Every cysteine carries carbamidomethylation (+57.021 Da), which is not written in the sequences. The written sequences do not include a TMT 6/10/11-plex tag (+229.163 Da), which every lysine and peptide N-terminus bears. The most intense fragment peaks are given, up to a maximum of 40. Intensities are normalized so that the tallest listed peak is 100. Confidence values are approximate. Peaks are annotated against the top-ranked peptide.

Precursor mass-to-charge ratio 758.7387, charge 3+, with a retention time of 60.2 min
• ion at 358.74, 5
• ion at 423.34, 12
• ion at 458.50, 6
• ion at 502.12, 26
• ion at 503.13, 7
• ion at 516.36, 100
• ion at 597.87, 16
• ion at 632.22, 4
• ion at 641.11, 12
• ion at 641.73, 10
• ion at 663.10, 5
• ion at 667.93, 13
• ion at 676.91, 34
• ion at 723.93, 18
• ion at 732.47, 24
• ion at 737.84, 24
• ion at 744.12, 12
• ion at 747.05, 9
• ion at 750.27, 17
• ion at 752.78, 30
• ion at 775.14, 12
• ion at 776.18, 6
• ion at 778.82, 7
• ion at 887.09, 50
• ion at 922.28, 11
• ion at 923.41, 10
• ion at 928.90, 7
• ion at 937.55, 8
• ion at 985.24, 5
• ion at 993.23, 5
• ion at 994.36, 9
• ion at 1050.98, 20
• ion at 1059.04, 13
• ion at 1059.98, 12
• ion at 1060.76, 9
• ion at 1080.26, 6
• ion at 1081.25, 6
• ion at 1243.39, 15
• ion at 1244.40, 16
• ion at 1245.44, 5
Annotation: 502.12 (y4), 775.14 (y7), 922.28 (y8), 993.23 (y9), 1080.26 (y10), 1243.39 (y11), 358.74 (b2²⁺), 423.34 (b3²⁺), 458.50 (b4²⁺), 516.36 (b5²⁺), 597.87 (b6²⁺), 641.11 (b7²⁺), 676.91 (b8²⁺), 750.27 (b9²⁺), 778.82 (b10²⁺), 887.09 (b12²⁺), 937.55 (b13²⁺), 994.36 (b14²⁺), 1050.98 (b15²⁺), 667.93 (b8-H2O²⁺), 752.78 (p-H2O³⁺), 503.13 (y4 iso1), 776.18 (y7 iso1)
Top hit: KEEADYSAFGTDTLIR (prob. 0.99)
PTMs: only the fixed ones
Formula: C95[13C]8H162N22[15N]2O33
Error: -0.1 ppm
Matched intensity: 69%
Bonds covered: 13 of 15
Protein match: Partitioning defective 6 homolog beta (Pard6b, Q9JK83)
Order not shown by the fragments: K1-E2, T11-D12

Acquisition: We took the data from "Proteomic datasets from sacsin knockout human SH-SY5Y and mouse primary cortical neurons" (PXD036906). The sample originates from Mus musculus. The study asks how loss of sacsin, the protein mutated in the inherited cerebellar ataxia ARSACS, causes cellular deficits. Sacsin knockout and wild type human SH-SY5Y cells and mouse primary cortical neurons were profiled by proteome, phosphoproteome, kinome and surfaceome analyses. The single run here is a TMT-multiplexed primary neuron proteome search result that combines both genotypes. The proteins underwent trypsin digestion. Fragmentation mode: CID. Fragment masses are of low resolution, good to about 0.5 m/z.